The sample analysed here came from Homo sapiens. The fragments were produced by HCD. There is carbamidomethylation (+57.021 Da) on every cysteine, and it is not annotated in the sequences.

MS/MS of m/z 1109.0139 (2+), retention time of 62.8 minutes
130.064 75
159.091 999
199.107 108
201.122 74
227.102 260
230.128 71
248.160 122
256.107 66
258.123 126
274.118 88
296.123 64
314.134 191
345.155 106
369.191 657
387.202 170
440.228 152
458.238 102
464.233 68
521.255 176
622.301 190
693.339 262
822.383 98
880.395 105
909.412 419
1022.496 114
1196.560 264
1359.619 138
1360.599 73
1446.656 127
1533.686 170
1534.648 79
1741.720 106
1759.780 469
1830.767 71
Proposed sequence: ISWAPESSYSSISEATGSETK
P(correct): 99%
Competing matches: none close
PTMs: none
Molecular formula: C95H145N23O38
Theoretical neutral mass: 2216.0121 Da
Error: +0.5 ppm
Protein: Platelet-activating factor acetylhydrolase IB subunit beta (PAFAH1B1, P43034)
Measured neutral mass: 2216.013 Da
Order not shown by the fragments: I1-S2, P5-E6, S18-E19, T20-K21
What each peak is: 248.160 y2; 464.233 y4; 521.255 y5; 622.301 y6; 693.339 y7; 822.383 y8; 909.412 y9; 1022.496 y10; 1196.560 y12; 1359.619 y13; 1446.656 y14; 1533.686 y15; 1759.780 y17; 880.395 y17(2+); 201.122 b2; 387.202 b3; 458.238 b4; 369.191 b3-H2O; 440.228 b4-H2O; 199.107 internal PE-CO; 227.102 internal PE; 230.128 internal WA-CO; 256.107 internal SW-H2O; 258.123 internal WA; 274.118 internal SW; 296.123 internal PES-H2O; 314.134 internal PES; 345.155 internal SWA; 159.091 immonium W